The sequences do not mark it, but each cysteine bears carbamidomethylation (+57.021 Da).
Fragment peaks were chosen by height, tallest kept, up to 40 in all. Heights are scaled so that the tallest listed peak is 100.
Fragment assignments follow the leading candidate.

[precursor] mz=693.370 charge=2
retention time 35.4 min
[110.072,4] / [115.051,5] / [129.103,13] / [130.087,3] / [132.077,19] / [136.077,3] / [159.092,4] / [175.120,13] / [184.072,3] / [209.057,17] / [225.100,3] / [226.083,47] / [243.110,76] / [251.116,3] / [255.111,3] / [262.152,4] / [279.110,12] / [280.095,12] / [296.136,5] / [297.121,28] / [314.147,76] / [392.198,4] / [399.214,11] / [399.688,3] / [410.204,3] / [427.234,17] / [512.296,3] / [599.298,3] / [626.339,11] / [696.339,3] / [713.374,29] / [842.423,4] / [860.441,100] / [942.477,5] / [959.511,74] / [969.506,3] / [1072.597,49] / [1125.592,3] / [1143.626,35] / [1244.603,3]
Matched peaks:
* 175.120 = y1
* 262.152 = y2
* 399.214 = y3
* 512.296 = y4
* 626.339 = y5
* 713.374 = y6
* 860.441 = y7
* 959.511 = y8
* 1072.597 = y9
* 1143.626 = y10
* 243.110 = b2
* 314.147 = b3
* 427.234 = b4
* 696.339 = y6-NH3
* 842.423 = y7-H2O
* 942.477 = y8-NH3
* 225.100 = b2-H2O
* 226.083 = b2-NH3
* 296.136 = b3-H2O
* 297.121 = b3-NH3
* 410.204 = b4-NH3
* 110.072 = imm H
Peptide candidates:
1) NQALVFSNLHSR, 99%
Modifications: none
Chemical formula: C60H96N20O18
Calculated mass: 1384.7211 Da
Cleavages seen: 10 of 11
Protein match: Probable ATP-dependent RNA helicase DDX20 (DDX20, Q9UHI6)
Species: Homo sapiens
Order taken from the database: N1-Q2

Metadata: The sample was obtained from Homo sapiens. Tandem mass spectra were obtained by HCD.